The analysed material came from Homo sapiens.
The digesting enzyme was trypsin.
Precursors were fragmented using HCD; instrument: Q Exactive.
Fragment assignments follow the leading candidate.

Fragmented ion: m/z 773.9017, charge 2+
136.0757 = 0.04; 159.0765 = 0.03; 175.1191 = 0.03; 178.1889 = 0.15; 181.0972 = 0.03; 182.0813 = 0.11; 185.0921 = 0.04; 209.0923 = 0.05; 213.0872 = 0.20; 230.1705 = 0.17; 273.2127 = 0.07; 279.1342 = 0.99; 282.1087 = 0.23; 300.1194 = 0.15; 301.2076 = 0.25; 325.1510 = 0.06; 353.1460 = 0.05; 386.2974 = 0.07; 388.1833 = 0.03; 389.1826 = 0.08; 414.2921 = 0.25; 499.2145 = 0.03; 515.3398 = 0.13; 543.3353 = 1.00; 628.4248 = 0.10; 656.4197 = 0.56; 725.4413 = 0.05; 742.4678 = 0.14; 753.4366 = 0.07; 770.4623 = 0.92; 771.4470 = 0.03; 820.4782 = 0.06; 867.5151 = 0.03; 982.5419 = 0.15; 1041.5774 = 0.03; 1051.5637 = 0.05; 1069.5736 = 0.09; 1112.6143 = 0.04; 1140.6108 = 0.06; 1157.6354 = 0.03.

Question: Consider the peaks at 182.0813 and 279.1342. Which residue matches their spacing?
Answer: Here the gap is 97.0529, a match for proline (P) with its residue mass of 97.0528.

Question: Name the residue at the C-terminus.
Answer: Tyrosine (Y).

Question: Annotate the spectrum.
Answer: y1+ +Y 182.0813; y2+ +P 279.1342; b1+ +[+229.1629]-A 301.2076; b2+ +I 414.2921; b3+ +E 543.3353; b4+ +I 656.4197; b5+ +N 770.4623; b6+ +P 867.5151; b7+ +D 982.5419; b8+ +S 1069.5736; b9+ +A 1140.6108; y3-H2O+ 389.1826; b5-NH3+ 753.4366; b8-H2O+ 1051.5637; a1+ 273.2127; a2+ 386.2974; a3+ 515.3398; a4+ 628.4248; a5+ 742.4678; a8+ 1041.5774; a9+ 1112.6143; int. SA 159.0765; int. PD-CO 185.0921; int. PD 213.0872; int. PDS-H2O 282.1087; int. PDS 300.1194; int. PDSAQ 499.2145; imm Y 136.0757; intact tag 230.1705

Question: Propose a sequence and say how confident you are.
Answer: [+229.1629]-AIEINPDSAQPY
How sure: very high